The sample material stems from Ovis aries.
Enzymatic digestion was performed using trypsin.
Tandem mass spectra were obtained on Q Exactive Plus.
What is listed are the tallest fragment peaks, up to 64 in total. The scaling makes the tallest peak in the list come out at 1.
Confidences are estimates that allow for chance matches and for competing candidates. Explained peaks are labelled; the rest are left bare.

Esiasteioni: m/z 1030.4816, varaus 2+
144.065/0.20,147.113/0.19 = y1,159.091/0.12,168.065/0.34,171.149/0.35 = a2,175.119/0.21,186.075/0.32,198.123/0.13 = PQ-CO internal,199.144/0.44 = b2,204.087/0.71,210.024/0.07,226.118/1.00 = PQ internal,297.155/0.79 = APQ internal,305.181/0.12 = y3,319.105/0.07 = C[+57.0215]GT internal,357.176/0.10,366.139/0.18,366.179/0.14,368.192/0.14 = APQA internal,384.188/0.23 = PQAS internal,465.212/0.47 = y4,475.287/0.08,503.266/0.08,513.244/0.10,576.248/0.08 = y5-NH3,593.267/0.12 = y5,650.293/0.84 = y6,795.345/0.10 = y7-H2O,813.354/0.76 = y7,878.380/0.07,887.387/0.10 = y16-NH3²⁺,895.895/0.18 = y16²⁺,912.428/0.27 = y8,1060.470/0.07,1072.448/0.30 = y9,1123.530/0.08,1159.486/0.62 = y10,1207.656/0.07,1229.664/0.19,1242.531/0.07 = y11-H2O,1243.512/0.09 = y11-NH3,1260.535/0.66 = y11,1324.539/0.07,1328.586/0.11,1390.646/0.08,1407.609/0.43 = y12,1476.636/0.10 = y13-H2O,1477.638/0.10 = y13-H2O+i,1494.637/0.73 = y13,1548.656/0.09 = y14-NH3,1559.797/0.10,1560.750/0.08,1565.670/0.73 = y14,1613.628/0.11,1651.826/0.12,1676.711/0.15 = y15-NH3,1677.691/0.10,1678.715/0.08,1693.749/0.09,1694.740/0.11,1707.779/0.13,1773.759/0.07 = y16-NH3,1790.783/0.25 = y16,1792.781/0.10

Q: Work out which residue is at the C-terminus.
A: That is lysine (K).

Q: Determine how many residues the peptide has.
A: Peptide length = 19 residues.

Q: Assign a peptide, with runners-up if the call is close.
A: VVAPQASFTSC[+57.0215]VYGQC[+57.0215]GTK
Est. probability: 99%